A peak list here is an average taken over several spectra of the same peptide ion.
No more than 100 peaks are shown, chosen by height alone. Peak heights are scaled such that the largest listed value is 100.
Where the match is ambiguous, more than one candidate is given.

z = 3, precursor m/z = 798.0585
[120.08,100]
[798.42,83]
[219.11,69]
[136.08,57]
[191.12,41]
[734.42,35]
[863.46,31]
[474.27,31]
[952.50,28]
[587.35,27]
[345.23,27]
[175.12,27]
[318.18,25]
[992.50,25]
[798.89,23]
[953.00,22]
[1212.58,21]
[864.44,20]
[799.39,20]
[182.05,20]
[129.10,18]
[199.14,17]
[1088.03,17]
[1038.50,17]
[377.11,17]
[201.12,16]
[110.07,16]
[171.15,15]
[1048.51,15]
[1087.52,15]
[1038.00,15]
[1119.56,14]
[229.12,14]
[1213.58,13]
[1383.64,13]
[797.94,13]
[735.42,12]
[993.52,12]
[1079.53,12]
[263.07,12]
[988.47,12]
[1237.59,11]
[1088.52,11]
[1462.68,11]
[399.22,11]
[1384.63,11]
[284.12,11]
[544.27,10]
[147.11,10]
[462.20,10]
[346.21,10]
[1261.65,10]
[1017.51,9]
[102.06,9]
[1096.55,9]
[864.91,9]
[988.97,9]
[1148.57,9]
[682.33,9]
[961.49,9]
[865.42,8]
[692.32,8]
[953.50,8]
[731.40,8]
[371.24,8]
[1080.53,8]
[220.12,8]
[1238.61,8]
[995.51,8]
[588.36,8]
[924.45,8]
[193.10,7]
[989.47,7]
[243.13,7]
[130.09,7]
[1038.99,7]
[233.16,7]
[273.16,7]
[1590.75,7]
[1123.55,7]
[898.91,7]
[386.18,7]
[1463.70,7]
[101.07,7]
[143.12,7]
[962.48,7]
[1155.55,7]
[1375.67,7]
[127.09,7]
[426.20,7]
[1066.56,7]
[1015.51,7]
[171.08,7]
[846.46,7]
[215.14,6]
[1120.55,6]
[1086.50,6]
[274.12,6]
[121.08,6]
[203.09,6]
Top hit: FAVVTFHQSYGYEEFIEGIR - 99%
Calculated monoisotopic mass: 2391.1535 Da | Backbone bonds with an ion: 15 of 19
Explained peaks: [(101.07, "imm(Q)"), (102.06, "imm(E)"), (110.07, "imm(H)"), (120.08, "imm(F)"), (121.08, "imm(F) iso1"), (136.08, "imm(Y)"), (171.15, "int VV-CO"), (175.12, "y1"), (191.12, "a2"), (199.14, "int VV"), (201.12, "int VT"), (215.14, "int IE-CO"), (219.11, "b2"), (220.12, "b2 iso1"), (243.13, "int IE"), (318.18, "b3"), (345.23, "y3"), (386.18, "int TFH"), (474.27, "y4"), (587.35, "y5"), (588.36, "y5 iso1"), (692.32, "b12-NH3++"), (734.42, "y6"), (735.42, "y6 iso1"), (863.46, "y7"), (988.47, "y16++"), (988.97, "y16++ iso1"), (989.47, "y16++ iso2"), (992.50, "y8"), (993.52, "y8 iso1"), (1017.51, "b9"), (1038.00, "y17++"), (1038.50, "y17++ iso1"), (1038.99, "y17++ iso2"), (1087.52, "y18++"), (1088.03, "y18++ iso1"), (1088.52, "y18++ iso2"), (1155.55, "y9"), (1212.58, "y10"), (1213.58, "y10 iso1"), (1237.59, "b11"), (1238.61, "b11 iso1"), (1375.67, "y11"), (1383.64, "b12-NH3"), (1384.63, "b12-NH3 iso1"), (1462.68, "y12"), (1463.70, "y12 iso1"), (1590.75, "y13")]

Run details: Sample source (organism): Escherichia coli. The technique used to fragment the peptides was HCD.